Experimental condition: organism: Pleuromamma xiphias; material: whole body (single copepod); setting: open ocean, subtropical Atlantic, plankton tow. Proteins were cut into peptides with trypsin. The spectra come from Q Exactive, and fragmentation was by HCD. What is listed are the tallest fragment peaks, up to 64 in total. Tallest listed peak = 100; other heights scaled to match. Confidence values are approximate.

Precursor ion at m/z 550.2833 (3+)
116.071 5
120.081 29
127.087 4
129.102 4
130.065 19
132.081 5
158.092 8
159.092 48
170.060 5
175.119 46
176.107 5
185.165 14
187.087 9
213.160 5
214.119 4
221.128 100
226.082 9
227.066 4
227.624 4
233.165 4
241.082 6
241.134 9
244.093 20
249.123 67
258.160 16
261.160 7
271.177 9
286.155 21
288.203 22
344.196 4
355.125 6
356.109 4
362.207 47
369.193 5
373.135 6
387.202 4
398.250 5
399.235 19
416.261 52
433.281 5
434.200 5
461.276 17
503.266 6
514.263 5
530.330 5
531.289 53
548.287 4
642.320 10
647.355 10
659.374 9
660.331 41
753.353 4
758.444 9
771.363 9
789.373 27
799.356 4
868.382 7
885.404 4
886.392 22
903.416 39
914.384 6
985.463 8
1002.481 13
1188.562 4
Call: TFLVWVNEEDQIR (0.50) / TFLVWVNEEDQLR (0.50)
Neutral mass: 1647.828 Da
Matched peaks, assuming the first:
a2	221.128
b2	249.123
y4	531.289
y3	416.261
immonium W	159.092
b3	362.207
y1	175.119
y5	660.331
y7	903.416
immonium F	120.081
y6	789.373
y2	288.203
y7-NH3	886.392
int VW	286.155
int NE	244.093
y3-NH3	399.235
b4	461.276
int VW-CO	258.160
int LV-CO	185.165
y8	1002.481
b5	647.355
y5-H2O	642.320
y6-H2O	771.363
y2-NH3	271.177
int NE-H2O	226.082
y1-NH3	158.092
y8-NH3	985.463
int FL	261.160
int NEE-H2O	355.125
int NEE	373.135
a4	433.281
int LV	213.160
y3-H2O	398.250
y4-NH3	514.263
y9	1188.562
b3-H2O	344.196
int FL-CO	233.165
int VN	214.119
y7-H2O	885.404